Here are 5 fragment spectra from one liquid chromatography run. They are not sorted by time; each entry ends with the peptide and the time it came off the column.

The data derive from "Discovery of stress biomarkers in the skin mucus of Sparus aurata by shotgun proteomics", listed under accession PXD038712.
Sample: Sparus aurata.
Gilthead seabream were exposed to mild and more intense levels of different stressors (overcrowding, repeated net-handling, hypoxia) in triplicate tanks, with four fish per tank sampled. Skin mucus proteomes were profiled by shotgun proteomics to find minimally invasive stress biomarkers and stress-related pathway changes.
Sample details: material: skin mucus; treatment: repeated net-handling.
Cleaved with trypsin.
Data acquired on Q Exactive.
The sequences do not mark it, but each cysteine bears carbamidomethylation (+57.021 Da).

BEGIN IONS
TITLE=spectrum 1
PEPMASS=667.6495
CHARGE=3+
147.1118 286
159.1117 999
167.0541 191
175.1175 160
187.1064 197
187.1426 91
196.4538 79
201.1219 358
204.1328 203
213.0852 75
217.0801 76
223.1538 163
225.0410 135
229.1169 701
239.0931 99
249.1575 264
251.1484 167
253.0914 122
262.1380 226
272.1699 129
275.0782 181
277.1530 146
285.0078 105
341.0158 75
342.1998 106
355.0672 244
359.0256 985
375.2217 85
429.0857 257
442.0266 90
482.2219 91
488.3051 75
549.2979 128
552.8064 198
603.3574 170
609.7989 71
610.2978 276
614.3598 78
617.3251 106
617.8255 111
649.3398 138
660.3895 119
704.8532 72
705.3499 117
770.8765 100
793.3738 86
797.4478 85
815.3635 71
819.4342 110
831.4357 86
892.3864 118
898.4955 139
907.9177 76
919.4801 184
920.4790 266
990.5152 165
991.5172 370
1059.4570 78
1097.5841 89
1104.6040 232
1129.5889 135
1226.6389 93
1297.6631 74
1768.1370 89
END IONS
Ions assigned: y1 (147.1118) | a2 (159.1117) | b2 (187.1064) | y2 (262.1380) | internal LID (342.1998) | y3 (375.2217) | y4 (488.3051) | y10(2+) (549.2979) | y12(2+) (649.3398) | y6 (660.3895) | y13-H2O(2+) (704.8532) | y13-NH3(2+) (705.3499) | y14(2+) (770.8765) | y7 (797.4478) | y8 (898.4955) | y16(2+) (907.9177) | y10 (1097.5841) | y11 (1226.6389) | y12 (1297.6631)
Hits:
1) SVNCNEAEAQTHTALIDK	99%
Eluted at 42.3 min

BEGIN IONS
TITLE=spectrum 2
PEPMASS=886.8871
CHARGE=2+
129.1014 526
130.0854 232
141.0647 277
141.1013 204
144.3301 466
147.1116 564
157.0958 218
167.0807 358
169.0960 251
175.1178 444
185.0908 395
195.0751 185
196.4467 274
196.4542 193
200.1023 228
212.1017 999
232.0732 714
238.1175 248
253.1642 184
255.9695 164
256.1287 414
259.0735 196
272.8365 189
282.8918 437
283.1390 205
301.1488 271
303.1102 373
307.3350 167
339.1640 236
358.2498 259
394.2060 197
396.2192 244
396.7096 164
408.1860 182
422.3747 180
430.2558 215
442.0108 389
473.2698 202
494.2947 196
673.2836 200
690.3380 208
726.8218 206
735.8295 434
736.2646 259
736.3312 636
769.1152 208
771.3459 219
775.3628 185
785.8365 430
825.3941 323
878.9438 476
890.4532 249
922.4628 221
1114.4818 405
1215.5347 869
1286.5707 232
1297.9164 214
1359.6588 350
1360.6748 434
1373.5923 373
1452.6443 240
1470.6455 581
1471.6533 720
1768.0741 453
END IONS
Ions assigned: y1-H2O (129.1014) | y1-NH3 (130.0854) | y1 (147.1116) | b2 (232.0732) | internal APS-H2O (238.1175) | internal APS (256.1287) | b3 (303.1102) | y4 (494.2947) | y14-H2O(2+) (726.8218) | y14(2+) (735.8295) | y14(2+) 13C (736.3312) | y15(2+) (771.3459) | y7 (825.3941) | y10 (1114.4818) | y11 (1215.5347) | y12 (1286.5707) | y13 (1373.5923) | y14-H2O (1452.6443) | y14 (1470.6455) | y14 13C (1471.6533)
Hits:
1) ACAPSATSSDSEDSFLK	99%
Eluted at 59.6 min

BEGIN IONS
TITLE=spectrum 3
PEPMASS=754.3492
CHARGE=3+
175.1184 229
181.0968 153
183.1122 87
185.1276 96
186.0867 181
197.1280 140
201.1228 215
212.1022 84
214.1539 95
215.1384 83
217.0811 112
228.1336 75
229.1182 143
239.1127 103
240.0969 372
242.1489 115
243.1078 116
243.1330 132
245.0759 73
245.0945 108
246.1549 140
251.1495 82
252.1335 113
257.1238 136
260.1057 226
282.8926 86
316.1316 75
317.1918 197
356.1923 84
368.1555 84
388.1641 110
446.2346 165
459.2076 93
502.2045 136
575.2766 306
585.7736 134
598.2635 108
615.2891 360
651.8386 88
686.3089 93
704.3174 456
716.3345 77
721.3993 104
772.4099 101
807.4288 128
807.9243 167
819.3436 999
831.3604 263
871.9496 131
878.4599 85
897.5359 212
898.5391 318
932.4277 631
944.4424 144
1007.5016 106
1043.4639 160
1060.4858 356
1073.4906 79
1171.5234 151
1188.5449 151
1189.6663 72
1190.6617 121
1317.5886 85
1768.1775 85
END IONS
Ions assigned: y1 (175.1184) | internal IT-H2O (197.1280) | internal DL-CO (201.1228) | internal QL-CO (214.1539) | internal IT (215.1384) | internal TD (217.0811) | internal NI (228.1336) | internal DL (229.1182) | internal QL (242.1489) | internal QN (243.1078) | internal LE (243.1330) | internal DE (245.0759) | y2 (246.1549) | internal QQ (257.1238) | b2 (260.1057) | y3 (317.1918) | internal QNI (356.1923) | b3 (388.1641) | y4 (446.2346) | internal TDLE (459.2076) | b4 (502.2045) | y5 (575.2766) | y10-H2O(2+) (585.7736) | b5-NH3 (598.2635) | b5 (615.2891) | y6-H2O (686.3089) | y6 (704.3174) | b6 (716.3345) | y7 (819.3436) | b7 (831.3604) | y8 (932.4277) | b8 (944.4424) | y9-NH3 (1043.4639) | y9 (1060.4858) | b9 (1073.4906) | y10-NH3 (1171.5234) | y10 (1188.5449) | y11 (1317.5886)
Hits:
1) MQQNITDLEQQLDEEEAAR	99%
Eluted at 111.0 min

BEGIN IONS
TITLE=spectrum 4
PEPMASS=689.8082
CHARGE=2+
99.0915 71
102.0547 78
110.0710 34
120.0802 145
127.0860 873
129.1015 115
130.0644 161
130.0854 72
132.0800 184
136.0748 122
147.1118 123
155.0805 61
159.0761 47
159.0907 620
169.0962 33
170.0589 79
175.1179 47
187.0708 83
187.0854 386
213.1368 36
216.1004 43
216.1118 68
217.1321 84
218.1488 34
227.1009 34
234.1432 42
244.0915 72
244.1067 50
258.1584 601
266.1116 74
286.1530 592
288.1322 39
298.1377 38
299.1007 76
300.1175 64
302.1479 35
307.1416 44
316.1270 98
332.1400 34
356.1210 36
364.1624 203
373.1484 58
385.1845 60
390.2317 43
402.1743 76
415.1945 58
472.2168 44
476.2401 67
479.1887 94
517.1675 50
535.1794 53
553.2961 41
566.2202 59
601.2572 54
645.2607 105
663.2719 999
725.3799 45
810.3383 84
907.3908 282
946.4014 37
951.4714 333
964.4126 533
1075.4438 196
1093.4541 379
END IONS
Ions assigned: immonium E (102.0547) | immonium F (120.0802) | internal GP-CO (127.0860) | y1-H2O (129.1015) | y1-NH3 (130.0854) | y1 (147.1118) | internal GP (155.0805) | internal EG-CO (159.0761) | immonium W (159.0907) | internal EG (187.0708) | a2 (258.1584) | b2 (286.1530) | internal WE-CO (288.1322) | internal PSD (300.1175) | internal GPF (302.1479) | y2 (307.1416) | internal WE (316.1270) | y6(2+) (332.1400) | y3 (364.1624) | internal WEG (373.1484) | b3 (415.1945) | b4 (472.2168) | y4 (479.1887) | internal PSDGC (517.1675) | y5 (566.2202) | internal PFPSDG (601.2572) | y6-H2O (645.2607) | y6 (663.2719) | y7 (810.3383) | y8 (907.3908) | y9-H2O (946.4014) | y9 (964.4126) | y10-H2O (1075.4438) | y10 (1093.4541)
Hits:
1) VWEGPFPSDGCK	99%
Eluted at 80.9 min

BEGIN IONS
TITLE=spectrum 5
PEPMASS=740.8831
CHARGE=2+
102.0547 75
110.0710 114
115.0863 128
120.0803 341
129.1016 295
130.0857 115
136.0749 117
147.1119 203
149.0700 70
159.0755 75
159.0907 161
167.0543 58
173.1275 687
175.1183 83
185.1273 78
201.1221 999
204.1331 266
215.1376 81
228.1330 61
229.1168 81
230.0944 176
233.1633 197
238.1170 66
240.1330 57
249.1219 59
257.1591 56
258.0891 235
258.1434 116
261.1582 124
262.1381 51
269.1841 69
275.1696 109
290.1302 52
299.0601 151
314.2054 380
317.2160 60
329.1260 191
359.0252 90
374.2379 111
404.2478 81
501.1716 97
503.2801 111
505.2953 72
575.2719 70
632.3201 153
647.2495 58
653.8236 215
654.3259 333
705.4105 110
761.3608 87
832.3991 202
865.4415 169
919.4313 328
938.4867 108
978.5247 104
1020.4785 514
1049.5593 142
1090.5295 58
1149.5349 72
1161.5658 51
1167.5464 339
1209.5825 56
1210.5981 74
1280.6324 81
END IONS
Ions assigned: immonium E (102.0547) | immonium F (120.0803) | y1-H2O (129.1016) | y1-NH3 (130.0857) | y1 (147.1119) | internal SA (159.0755) | a2 (173.1275) | b2 (201.1221) | internal VQ (228.1330) | internal EV (229.1168) | internal LF-CO (233.1633) | internal FT (249.1219) | y2-H2O (257.1591) | y2-NH3 (258.1434) | internal LF (261.1582) | y2 (275.1696) | b3 (314.2054) | y3 (374.2379) | y4 (503.2801) | y10-H2O(2+) (575.2719) | y5 (632.3201) | y6 (761.3608) | y7 (832.3991) | y8 (919.4313) | y9 (1020.4785) | y10-H2O (1149.5349) | y10 (1167.5464) | y11 (1280.6324)
Hits:
1) SLLFTSAEEEVQK	99%
Eluted at 91.9 min